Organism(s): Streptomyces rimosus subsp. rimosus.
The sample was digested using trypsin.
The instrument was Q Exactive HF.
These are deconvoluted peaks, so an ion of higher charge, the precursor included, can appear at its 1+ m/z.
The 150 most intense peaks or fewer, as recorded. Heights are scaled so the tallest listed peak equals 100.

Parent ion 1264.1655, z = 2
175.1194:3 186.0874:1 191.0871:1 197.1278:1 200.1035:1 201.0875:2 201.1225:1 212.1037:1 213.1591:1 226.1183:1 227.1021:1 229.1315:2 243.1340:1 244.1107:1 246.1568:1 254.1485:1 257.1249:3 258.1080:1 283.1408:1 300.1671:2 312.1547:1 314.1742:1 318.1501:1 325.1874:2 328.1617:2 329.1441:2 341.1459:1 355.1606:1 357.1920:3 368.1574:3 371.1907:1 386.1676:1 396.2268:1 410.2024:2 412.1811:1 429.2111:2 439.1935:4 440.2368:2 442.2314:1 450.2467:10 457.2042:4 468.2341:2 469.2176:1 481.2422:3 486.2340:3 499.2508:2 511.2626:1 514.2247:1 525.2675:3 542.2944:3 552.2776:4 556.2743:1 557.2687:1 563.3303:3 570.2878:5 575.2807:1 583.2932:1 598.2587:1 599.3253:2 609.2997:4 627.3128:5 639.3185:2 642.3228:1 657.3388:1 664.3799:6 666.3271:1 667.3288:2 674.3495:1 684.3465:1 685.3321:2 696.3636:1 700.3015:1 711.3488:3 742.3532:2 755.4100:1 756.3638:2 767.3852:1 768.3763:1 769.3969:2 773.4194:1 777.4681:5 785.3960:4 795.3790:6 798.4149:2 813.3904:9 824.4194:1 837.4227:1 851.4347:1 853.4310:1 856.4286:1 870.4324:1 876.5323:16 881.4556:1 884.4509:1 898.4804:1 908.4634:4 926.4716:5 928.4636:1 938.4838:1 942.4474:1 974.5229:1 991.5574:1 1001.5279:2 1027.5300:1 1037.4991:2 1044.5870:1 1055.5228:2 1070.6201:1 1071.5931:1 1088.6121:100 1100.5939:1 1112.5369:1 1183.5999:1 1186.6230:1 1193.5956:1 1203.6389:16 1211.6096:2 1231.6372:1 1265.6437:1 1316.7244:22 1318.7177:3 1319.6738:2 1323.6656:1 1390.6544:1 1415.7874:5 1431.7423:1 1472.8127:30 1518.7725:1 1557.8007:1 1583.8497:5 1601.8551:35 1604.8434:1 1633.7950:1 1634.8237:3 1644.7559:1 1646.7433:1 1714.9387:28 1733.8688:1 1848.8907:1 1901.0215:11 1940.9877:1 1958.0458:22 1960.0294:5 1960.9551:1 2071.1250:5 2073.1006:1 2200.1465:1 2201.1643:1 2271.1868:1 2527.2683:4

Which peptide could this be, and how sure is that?
1) GAGAAELGWIEGVLDPDVLTIGFAR | 0.99

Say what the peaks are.
y10 1088.6121
y15 1601.8551
y14 1472.8127
y16 1714.9387
y18 1958.0458
y12 1316.7244
y8 876.5323
y11 1203.6389
y17 1901.0215
y4 450.2467
b9 813.3904
y6 664.3799
b9-H2O 795.3790
y15-H2O 1583.8497
b8 627.3128
y13 1415.7874
y19 2071.1250
b10 926.4716
b7 570.2878
y7 777.4681
a9 785.3960
b6 457.2042
b7-H2O 552.2776
b8-H2O 609.2997
b10-H2O 908.4634
b6-H2O 439.1935
y1 175.1194
y5 563.3303
a7 542.2944
b4 257.1249
int LGW 357.1920
int ELGW 486.2340
b5 328.1617
a6 429.2111
a5 300.1671
b11 1055.5228
b13 1211.6096
int GAAE 329.1441
int AE 201.0875
b11-H2O 1037.4991
y2-NH3 229.1315
b13-H2O 1193.5956
b16-H2O 1518.7725
b12 1112.5369
y2 246.1568
int AGA 200.1035
int AEL 314.1742
b3 186.0874
y10-NH3 1071.5931
int AELG 371.1907
int GW 244.1107
int EL 243.1340
a10 898.4804
y9 991.5574
y20 2+ 1100.5939
y11-NH3 1186.6230
int PDV 312.1547
b17-H2O 1633.7950
int VL 213.1591
y21 2271.1868

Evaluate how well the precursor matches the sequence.
The calculated m/z comes out at 1264.1632, for an error of +1.8 ppm.

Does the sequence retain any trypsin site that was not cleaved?
Missed sites: 0.

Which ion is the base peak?
At m/z 1088.6121 the ion is y10, which denotes the last 10 residues (PDVLTIGFAR), charge 1+.

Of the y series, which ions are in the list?
y1, y2, y4, y5, y6, y7, y8, y9, y10, y11, y12, y13, y14, y15, y16, y17, y18, y19, y20 and y21.